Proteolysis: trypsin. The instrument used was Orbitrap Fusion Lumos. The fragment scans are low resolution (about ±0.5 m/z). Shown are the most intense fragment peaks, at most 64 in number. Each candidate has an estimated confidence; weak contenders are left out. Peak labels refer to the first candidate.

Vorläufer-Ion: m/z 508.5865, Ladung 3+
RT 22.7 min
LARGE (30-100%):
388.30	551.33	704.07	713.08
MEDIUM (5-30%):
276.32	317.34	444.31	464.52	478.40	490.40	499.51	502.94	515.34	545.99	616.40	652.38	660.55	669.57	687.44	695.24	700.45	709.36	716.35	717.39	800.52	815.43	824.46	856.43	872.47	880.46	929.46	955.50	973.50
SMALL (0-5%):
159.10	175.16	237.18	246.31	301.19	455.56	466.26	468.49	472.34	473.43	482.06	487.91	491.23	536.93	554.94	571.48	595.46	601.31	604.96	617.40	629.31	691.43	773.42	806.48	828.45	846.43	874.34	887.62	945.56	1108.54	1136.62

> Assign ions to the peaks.
175.16 -> y1 +R, 246.31 -> y2 +A, 317.34 -> y3 +A, 388.30 -> y4 +A, 551.33 -> y5 +Y, 652.38 -> y6 +T, 709.36 -> y7 +G, 824.46 -> y8 +D, 669.57 -> y12²⁺, 713.08 -> y13²⁺ +S, 472.34 -> b4, 571.48 -> b5 +V, 700.45 -> b6 +E, 815.43 -> b7 +D, 872.47 -> b8 +G, 973.50 -> b9 +T, 1136.62 -> b10 +Y, 691.43 -> y7-H2O, 806.48 -> y8-H2O, 660.55 -> y12-H2O²⁺, 704.07 -> y13-H2O²⁺, 955.50 -> b9-H2O, 444.31 -> a4

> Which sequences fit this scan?
VSERVEDGTYAAAR
Probability: 0.99

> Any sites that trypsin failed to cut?
Missed cleavage count: 1; located after R4.

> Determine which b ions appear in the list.
b4, b5, b6, b7, b8, b9 and b10.

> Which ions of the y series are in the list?
y1, y2, y3, y4, y5, y6, y7, y8, y12 and y13.